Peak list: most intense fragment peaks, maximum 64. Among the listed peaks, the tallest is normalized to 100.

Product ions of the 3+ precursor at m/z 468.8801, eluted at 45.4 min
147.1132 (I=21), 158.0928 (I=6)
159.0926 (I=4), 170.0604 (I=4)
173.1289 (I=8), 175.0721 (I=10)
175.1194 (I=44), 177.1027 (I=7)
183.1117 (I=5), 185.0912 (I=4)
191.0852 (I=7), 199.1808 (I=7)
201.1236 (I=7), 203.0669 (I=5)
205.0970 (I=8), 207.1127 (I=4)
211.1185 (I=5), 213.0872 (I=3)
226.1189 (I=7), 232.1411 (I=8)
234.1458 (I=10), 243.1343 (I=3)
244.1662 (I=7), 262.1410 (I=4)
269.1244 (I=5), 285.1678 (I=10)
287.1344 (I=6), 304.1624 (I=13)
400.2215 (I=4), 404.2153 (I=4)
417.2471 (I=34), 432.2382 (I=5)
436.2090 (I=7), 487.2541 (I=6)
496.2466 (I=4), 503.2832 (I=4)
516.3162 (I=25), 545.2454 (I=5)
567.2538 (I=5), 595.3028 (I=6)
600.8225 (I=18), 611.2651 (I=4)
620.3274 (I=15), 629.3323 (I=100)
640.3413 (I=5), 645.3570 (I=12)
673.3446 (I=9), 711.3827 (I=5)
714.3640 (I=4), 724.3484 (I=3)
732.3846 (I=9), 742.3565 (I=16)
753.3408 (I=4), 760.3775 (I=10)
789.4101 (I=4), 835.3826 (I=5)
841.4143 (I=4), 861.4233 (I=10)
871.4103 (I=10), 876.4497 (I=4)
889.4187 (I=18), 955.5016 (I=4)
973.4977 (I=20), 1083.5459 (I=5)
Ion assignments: [(147.1132, "y1"), (404.2153, "y4"), (503.2832, "y5"), (640.3413, "y6"), (711.3827, "y7"), (871.4103, "y8"), (436.2090, "y8++"), (545.2454, "y10++"), (203.0669, "b2"), (175.0721, "a2")]
Best match: DSLSMC(+57.02)AHVAGEK [highly likely, 90%]
Calculated mass: 1403.6173 Da
Explained intensity: 12%
Source protein: Phosphoribosylformylglycinamidine synthase (A0A8R1WNH8)
Taxon: Bombyx mori
Measured neutral mass: 1403.618 Da
Likely also present: FGARPSGSEVLER, charge 3, m/z 468.91; its peaks: y1 175.1194, b2 205.0970, y2 304.1624, y3 417.2471, b4 432.2382, y4 516.3162, y5 645.3570, b7 673.3446, y6 732.3846, b8 760.3775, y7 789.4101, y8 876.4497, b9 889.4187, y9 973.4977

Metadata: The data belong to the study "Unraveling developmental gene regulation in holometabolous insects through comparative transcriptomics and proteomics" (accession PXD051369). Sample species: Bombyx mori. The digest was prepared with trypsin. Note that the data were acquired on Orbitrap Exploris 480 with HCD fragmentation.